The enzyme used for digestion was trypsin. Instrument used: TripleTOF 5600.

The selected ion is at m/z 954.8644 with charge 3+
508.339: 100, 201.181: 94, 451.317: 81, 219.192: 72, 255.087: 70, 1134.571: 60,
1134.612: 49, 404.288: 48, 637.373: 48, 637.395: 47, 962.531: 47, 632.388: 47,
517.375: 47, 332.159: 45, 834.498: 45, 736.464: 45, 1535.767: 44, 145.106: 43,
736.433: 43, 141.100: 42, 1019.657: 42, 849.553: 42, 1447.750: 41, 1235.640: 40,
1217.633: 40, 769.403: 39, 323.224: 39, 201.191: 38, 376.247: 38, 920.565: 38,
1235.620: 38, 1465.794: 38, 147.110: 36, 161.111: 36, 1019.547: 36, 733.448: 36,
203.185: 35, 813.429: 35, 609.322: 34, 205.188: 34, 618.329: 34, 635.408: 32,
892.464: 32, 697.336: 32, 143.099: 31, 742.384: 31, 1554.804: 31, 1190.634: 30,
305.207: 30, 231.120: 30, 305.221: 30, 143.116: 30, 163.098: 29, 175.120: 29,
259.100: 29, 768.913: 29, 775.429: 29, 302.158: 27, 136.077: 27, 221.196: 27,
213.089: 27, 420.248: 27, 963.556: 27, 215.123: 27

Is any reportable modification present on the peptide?
Yes, it has an iTRAQ 8-plex tag on the N-terminus and an iTRAQ 8-plex tag on K23.

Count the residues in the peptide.
23 residues in total.

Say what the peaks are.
{"b1": 404.288, "y1": 451.317, "y2": 508.339, "b3": 632.388, "y3": 637.373, "b4": 733.448, "y4": 736.464, "b5": 834.498, "y6": 920.565, "b7": 962.531, "b8": 1019.547, "y7": 1019.657, "b9": 1134.612, "b10-18": 1217.633, "b10": 1235.640, "b13": 1554.804}

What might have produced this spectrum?
[iTRAQ8plex]-VLDTTGAGDTFTAAFAVALVEGK[iTRAQ8plex]
ID confidence: 0.99
Not ruled out: none found

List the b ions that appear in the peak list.
b1, b3, b4, b5, b7, b8, b9, b10 and b13.

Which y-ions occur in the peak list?
y1, y2, y3, y4, y6 and y7.

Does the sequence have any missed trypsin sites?
No missed sites.